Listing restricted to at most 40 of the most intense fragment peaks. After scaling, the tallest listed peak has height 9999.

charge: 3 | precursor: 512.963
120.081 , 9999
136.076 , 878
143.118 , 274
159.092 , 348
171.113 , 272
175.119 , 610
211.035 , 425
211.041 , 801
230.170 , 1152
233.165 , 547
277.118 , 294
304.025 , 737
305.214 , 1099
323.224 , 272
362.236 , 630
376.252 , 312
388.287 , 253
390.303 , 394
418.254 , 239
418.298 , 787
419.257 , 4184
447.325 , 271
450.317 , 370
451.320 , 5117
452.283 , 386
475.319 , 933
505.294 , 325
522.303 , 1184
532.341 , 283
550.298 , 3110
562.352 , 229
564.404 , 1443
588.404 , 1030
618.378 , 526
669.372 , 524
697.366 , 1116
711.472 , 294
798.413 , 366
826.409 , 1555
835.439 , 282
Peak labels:
451.320: y1 +K[+304.2071]
564.404: y2 +L
711.472: y3 +F
419.257: b1 +[+304.2071]-N
550.298: b2 +M
697.366: b3 +F
826.409: b4 +E
522.303: a2
669.372: a3
798.413: a4
277.118: int FE
120.081: imm F
305.214: cleaved tag
Sequences that fit:
1. [+304.2071]-NMFEFLK[+304.2071]	99%
Modified residues: a TMTpro tag on the N-terminus and a TMTpro tag on K7; Formula: C60[13C]14H115N11[15N]4O17S; Matched intensity: 69%; Bonds covered: 6 of 6; Precursor neutral mass: 1535.867 Da

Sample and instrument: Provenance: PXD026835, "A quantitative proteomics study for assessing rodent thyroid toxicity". The sample was sourced from Rattus norvegicus. Protease: trypsin. These are HCD spectra acquired on Q Exactive HF.